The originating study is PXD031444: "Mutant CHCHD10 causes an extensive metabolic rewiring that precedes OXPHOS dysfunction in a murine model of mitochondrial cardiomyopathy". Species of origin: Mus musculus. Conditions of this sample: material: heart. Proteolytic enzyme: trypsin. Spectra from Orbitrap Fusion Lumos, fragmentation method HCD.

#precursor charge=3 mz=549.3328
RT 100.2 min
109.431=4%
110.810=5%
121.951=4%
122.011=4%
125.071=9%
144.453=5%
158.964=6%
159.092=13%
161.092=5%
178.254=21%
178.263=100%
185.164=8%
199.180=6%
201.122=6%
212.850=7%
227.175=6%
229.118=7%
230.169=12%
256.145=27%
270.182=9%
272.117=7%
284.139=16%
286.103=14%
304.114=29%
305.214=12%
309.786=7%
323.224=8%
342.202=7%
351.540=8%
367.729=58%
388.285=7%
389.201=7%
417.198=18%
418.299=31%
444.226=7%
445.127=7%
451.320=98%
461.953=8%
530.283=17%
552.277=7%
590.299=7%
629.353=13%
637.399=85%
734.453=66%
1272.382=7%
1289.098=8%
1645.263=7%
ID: TSDLIVLGLPWK[TMTpro] (0.99)
Theoretical neutral mass: 1644.9775 Da; Precursor mass error: -0.6 ppm; Intensity explained: 63%; Backbone bonds with an ion: 7 of 11; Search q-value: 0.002; Source protein: TAR DNA-binding protein 43 (Tardbp, Q921F2); Precursor neutral mass: 1644.977 Da; Order not fixed by the main ion series: T1-D3, L7-L9
Annotated peaks: 451.320 y1, 637.399 y2, 734.453 y3, 367.729 y3++, 304.114 b3, 417.198 b4, 530.283 b5, 629.353 b6, 286.103 b3-H2O, 161.092 a2, 389.201 a4, 199.180 internal LI-CO, 201.122 internal DL-CO, 227.175 internal LI, 229.118 internal DL, 256.145 internal PW-CO, 270.182 internal VLG, 284.139 internal PW, 342.202 internal DLI, 159.092 immonium W, 305.214 cleaved tag